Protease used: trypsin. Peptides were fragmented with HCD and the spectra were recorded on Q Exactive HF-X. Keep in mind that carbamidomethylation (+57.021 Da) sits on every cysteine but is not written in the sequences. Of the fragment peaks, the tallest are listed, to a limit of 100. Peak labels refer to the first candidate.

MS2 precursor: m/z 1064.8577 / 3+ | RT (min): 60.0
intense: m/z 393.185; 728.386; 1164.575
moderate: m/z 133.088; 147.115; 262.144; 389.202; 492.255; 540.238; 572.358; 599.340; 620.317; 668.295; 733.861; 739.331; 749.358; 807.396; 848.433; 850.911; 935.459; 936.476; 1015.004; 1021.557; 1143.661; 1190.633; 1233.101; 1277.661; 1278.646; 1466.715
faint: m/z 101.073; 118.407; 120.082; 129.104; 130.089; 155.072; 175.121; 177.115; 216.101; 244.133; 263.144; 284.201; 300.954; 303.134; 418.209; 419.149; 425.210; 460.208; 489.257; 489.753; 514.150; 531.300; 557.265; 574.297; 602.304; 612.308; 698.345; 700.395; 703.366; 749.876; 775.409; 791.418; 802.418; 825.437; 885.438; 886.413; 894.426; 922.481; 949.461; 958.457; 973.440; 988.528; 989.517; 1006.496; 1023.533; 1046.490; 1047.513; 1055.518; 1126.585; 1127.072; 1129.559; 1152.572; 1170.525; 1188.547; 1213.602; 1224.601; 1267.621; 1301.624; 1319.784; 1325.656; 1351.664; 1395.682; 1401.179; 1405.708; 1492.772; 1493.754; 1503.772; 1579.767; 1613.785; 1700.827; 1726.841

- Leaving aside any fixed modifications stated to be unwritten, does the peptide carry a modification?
  No.

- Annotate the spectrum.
  147.12 y1
262.14 y2
393.19 y3
492.26 y4
620.32 y5
749.36 y6
848.43 y7
935.46 y8
1164.58 y10
1277.66 y11
1405.71 y12
703.37 y12++
1492.77 y13
1579.77 y14
1726.84 y15
1233.10 y22++
389.20 b3
599.34 b5
728.39 b6
825.44 b7
922.48 b8
1023.53 b9
1152.57 b10
1267.62 b11
1395.68 b12
698.35 b12++
1466.72 b13
733.86 b13++
1613.79 b14
807.40 b14++
1700.83 b15
850.91 b15++
894.43 b16++
958.46 b17++
1015.00 b18++
1129.56 b20++
129.10 y1-H2O
130.09 y1-NH3
244.13 y2-H2O
602.30 y5-H2O
1046.49 y9-NH3
1224.60 y22-NH3++
885.44 b16-H2O++
949.46 b17-H2O++
1006.50 b18-NH3++
1213.60 b22-H2O++
700.40 a6
216.10 int(SQ)
303.13 int(SSQ)
425.21 int(EPPT)
540.24 int(PPTED)
668.30 int(PPTEDQ)
101.07 imm Q
120.08 imm F

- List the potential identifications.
  #1 RMTPLEPPTEDQAFSSQLTQSVEQVMDK (near certain)

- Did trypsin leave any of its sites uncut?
  Yes: after R1 (1 in all).

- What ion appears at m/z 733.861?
  Identity of m/z 733.861: b13++ - the first 13 residues (RMTPLEPPTEDQA), charge 2+.

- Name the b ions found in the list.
  b3, b5, b6, b7, b8, b9, b10, b11, b12, b13, b14, b15, b16, b17, b18 and b20.

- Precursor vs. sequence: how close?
  Calc. m/z 1064.8444, error +12.5 ppm.